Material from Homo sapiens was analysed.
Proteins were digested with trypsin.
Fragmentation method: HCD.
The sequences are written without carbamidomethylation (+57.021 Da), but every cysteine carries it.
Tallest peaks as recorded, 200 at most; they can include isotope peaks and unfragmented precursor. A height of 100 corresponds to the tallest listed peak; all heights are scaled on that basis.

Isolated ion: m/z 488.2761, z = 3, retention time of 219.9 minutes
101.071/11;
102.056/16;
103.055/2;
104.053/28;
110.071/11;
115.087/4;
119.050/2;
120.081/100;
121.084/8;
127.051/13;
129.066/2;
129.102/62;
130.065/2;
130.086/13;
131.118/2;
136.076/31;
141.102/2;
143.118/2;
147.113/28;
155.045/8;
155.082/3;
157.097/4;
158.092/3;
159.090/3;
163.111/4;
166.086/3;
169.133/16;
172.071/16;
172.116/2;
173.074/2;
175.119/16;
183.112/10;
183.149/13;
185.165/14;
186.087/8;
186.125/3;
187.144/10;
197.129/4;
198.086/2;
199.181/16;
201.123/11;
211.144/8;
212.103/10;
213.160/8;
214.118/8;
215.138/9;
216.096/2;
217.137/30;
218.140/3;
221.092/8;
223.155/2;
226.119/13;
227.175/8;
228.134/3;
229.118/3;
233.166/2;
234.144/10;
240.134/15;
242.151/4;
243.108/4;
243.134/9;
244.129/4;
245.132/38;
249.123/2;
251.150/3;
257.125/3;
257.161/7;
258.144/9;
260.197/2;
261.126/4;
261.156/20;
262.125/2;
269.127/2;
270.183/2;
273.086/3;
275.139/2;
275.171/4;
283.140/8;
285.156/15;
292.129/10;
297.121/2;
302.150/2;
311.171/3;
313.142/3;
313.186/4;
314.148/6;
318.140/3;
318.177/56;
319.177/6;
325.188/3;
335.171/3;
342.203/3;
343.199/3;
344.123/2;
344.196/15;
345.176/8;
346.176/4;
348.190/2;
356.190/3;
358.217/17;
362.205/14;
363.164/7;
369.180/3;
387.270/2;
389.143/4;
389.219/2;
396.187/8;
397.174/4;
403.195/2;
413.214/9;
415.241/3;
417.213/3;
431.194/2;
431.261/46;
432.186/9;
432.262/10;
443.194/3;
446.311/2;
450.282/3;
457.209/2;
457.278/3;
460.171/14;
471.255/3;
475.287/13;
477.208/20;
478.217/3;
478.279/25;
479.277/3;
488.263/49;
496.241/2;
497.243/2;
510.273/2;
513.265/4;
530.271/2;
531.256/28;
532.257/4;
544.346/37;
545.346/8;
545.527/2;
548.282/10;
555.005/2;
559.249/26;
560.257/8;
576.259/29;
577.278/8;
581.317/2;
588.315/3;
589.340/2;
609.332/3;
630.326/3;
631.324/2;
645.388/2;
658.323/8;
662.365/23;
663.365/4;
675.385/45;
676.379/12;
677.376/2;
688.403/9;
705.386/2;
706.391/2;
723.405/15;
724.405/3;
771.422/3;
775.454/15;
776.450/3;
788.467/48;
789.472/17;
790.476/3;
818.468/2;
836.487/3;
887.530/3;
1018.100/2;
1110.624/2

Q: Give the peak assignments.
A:
  147.113 y1 +K
  261.156 y2 +N
  318.177 y3 +G
  431.261 y4 +I
  544.346 y5 +L
  675.385 y6 +M
  788.467 y7 +I
  887.530 y8 +V
  221.092 b2 +YG
  292.129 b3 +A
  363.164 b4 +A
  477.208 b5 +N
  129.102 y1-H2O
  130.086 y1-NH3
  244.129 y2-NH3
  559.249 b6-NH3
  658.323 b7-NH3
  335.171 a4
  257.125 int AAN
  313.186 int NVV
  314.148 int GAAN
  356.190 int AANV
  358.217 int IML
  104.053 imm. M
  136.076 imm. Y
  432.262 y4 isotope
  545.346 y5 isotope
  560.257 b6-NH3 isotope
  789.472 y7 isotope
  790.476 y7 2nd isotope

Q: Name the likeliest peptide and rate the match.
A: YGAANVVIMLIGNK
Est. probability: 99%
Competing matches: n/a
Likely interfering peptide: GNLEVLLFTIQSK (3+, m/z 487.95): b2 172.071, y2 234.144, b3 285.156, y3 362.205, y4 475.287, b5 513.265, y6 723.405, y7 836.487